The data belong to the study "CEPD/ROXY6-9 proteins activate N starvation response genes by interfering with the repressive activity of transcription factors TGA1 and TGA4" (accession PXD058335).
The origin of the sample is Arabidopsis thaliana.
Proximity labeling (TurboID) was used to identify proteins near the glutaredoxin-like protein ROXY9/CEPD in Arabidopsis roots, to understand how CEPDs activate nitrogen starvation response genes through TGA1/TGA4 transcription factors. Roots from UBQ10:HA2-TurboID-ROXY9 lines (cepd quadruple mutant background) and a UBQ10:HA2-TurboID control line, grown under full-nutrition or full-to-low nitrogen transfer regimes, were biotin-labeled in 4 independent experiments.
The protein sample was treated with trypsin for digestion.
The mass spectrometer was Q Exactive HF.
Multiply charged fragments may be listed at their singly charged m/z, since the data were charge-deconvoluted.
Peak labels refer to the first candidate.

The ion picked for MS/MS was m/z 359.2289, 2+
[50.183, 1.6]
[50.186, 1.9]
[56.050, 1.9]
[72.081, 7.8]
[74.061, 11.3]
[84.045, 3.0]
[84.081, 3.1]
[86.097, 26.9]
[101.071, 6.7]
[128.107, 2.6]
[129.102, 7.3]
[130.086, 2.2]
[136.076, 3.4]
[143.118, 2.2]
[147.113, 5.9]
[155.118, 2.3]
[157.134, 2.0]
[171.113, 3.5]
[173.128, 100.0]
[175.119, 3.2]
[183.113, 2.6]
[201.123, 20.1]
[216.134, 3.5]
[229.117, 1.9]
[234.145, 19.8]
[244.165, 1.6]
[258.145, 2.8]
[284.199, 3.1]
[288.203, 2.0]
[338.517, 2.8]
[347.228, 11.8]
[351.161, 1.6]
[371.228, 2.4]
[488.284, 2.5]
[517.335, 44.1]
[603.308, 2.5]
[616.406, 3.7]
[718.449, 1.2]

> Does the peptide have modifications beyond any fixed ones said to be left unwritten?
No reportable modification.

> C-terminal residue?
Lysine, i.e. K.

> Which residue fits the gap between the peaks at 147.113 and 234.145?
A gap of 87.032 fits serine (S), residue mass 87.032.

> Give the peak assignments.
- 147.113: y1
- 234.145: y2
- 347.228: y3
- 517.335: y5
- 616.406: y6
- 201.123: b2
- 258.145: b3
- 371.228: b4
- 129.102: y1-H2O
- 130.086: y1-NH3
- 216.134: y2-H2O
- 183.113: b2-H2O
- 74.061: a1
- 173.128: a2
- 143.118: int. GI-CO
- 171.113: int. GI
- 284.199: int. GII
- 72.081: immonium V
- 84.081: immonium K-NH3
- 86.097: immonium L/I

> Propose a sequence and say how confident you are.
TVGIISK, near certain

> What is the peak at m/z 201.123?
m/z 201.123: b2, the first 2 residues (TV), charge 1+.

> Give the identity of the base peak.
m/z 173.128 is labelled a2, which refers to the first 2 residues (TV), charge 1+, minus CO.